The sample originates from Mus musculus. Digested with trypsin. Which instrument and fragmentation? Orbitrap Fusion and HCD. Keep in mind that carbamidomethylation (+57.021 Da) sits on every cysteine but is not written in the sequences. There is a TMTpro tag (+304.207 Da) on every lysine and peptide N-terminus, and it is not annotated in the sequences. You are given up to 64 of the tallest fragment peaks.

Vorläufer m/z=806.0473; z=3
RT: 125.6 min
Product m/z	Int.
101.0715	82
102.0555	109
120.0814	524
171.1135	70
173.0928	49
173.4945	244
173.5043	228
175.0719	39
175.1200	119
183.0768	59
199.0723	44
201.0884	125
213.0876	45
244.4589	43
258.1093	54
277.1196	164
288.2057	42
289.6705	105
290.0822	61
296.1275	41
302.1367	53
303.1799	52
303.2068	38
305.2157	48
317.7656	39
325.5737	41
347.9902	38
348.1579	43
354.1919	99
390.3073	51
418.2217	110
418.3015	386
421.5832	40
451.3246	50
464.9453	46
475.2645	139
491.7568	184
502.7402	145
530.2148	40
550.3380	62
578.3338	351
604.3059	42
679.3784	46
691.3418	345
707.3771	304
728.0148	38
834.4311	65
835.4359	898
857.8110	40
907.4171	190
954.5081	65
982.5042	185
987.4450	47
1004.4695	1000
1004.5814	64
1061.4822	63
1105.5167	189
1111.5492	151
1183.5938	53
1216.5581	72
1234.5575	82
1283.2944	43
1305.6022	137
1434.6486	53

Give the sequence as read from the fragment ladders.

The precursor sits at m/z 806.0473 with charge 3+, so the neutral mass is 2415.120 Da.

y series, C-terminal end first, starting from the mass of water plus a proton (19.018):
y1 175.1200: +156.1022 = R
y2 303.1799: +128.0599 = Q
y4 475.2645: +172.0846 = maybe A + T; order not shown
y5 604.3059: +129.0414 = E
y6 691.3418: +87.0359 = S
y8 907.4171: +216.0753 = maybe D + T, or E + S; order not shown
y9 1004.4695: +97.0524 = P
y10 1105.5167: +101.0472 = T
y11 1234.5575: +129.0408 = E
y12 1305.6022: +71.0447 = A
y13 1434.6486: +129.0464 = E
The last y ion falls 981.48 short of MH+, which corresponds to unidentified residues

Stepping through the b ions from the N-terminus, beginning from a proton (1.007):
b1 418.3015: +417.2942 = L/I with the terminal +304.21
b2 578.3338: +160.0323 = C(+57.02)
b3 707.3771: +129.0433 = E
b4 835.4359: +128.0588 = Q
b5 982.5042: +147.0683 = F
b6 1111.5492: +129.0450 = E

Putting the steps together: LCEQFEAETP{216.0753}SE{172.0846}QR. This is not a full sequence. L = Leu or Ile.

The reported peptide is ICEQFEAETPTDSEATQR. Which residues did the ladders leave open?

TD accounts for the 216.0753 gap (calc. 216.075).
AT accounts for the 172.0846 gap (calc. 172.085).
Its calculated mass is 2415.118 Da, and the precursor gives 2415.120.

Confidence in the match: secure
Assignments: 101.0715 = Q immonium | 102.0555 = E immonium | 120.0814 = F immonium | 173.0928 = internal AT | 175.1200 = y1 | 183.0768 = internal EA-H2O | 201.0884 = internal EA | 258.1093 = internal EQ | 277.1196 = internal FE | 290.0822 = internal CE | 302.1367 = internal AET | 303.1799 = y2 | 305.2157 = tag ion | 348.1579 = internal FEA | 390.3073 = a1 | 418.3015 = b1 | 475.2645 = y4 | 502.7402 = y9 2+ | 530.2148 = internal PTDSE | 550.3380 = a2 | 578.3338 = b2 | 604.3059 = y5 | 679.3784 = a3 | 691.3418 = y6 | 707.3771 = b3 | 835.4359 = b4 | 907.4171 = y8 | 954.5081 = a5 | 982.5042 = b5 | 987.4450 = y9-NH3 | 1004.4695 = y9 | 1105.5167 = y10 | 1111.5492 = b6 | 1216.5581 = y11-H2O | 1234.5575 = y11 | 1305.6022 = y12 | 1434.6486 = y13